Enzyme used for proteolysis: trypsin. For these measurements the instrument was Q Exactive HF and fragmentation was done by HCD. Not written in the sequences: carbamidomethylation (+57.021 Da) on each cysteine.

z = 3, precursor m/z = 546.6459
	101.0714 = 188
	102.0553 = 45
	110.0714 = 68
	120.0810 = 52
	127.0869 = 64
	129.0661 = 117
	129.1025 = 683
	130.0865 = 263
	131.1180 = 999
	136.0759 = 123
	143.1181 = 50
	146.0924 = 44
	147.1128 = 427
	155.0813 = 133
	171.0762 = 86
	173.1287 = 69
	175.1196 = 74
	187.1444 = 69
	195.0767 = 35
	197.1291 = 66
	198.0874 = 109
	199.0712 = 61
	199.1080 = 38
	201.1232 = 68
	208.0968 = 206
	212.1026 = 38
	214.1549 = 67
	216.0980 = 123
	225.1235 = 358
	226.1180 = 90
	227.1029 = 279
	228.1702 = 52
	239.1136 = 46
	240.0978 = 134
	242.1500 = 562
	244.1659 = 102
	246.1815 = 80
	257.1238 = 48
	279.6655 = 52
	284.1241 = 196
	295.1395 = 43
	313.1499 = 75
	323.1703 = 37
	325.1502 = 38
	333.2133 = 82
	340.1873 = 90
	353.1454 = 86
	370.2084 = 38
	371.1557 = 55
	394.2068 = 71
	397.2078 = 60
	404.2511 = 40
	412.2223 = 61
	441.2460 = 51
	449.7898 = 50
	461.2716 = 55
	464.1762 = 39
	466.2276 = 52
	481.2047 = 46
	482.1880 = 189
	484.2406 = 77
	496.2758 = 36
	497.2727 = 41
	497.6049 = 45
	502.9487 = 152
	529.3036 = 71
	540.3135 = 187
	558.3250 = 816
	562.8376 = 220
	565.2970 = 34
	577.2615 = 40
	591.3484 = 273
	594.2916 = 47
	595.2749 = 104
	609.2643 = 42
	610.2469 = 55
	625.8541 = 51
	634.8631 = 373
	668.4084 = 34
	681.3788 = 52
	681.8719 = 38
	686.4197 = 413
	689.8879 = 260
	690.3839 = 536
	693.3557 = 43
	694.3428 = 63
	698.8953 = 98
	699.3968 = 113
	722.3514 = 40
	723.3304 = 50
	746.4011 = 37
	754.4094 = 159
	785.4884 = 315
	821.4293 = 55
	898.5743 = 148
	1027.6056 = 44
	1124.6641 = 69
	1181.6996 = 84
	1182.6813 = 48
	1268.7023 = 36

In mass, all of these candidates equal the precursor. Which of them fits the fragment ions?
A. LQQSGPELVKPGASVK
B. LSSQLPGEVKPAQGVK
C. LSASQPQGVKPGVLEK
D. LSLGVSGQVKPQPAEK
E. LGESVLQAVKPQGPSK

It's A: LQQSGPELVKPGASVK.

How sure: almost certain, 99%
Ions assigned: [(101.0714, "imm(Q)"), (102.0553, "imm(E)"), (127.0869, "internal GP-CO"), (129.0661, "internal GA"), (129.1025, "y1-H2O"), (130.0865, "y1-NH3"), (147.1128, "y1"), (155.0813, "internal GP"), (198.0874, "internal QS-H2O"), (199.1080, "internal PE-CO"), (214.1549, "a2"), (216.0980, "internal QS"), (225.1235, "b2-NH3"), (226.1180, "internal PGA"), (227.1029, "internal PE"), (228.1702, "y2-H2O"), (242.1500, "b2"), (246.1815, "y2"), (257.1238, "internal QQ"), (279.6655, "y6++"), (284.1241, "internal GPE"), (313.1499, "internal PGAS"), (333.2133, "y3"), (340.1873, "internal PEL"), (370.2084, "b3"), (371.1557, "internal SGPE"), (397.2078, "internal GPEL"), (404.2511, "y4"), (412.2223, "internal PGASV"), (449.7898, "y9++"), (461.2716, "y5"), (540.3135, "y6-H2O"), (558.3250, "y6"), (562.8376, "y11++"), (591.3484, "y12++"), (594.2916, "b6-NH3"), (625.8541, "y13-H2O++"), (634.8631, "y13++"), (668.4084, "y7-H2O"), (686.4197, "y7"), (689.8879, "y14-H2O++"), (690.3839, "y14-NH3++"), (698.8953, "y14++"), (699.3968, "y14++ 13C"), (722.3514, "b7-H2O"), (723.3304, "b7-NH3"), (754.4094, "y15-NH3++"), (785.4884, "y8"), (898.5743, "y9"), (1027.6056, "y10"), (1124.6641, "y11"), (1181.6996, "y12")]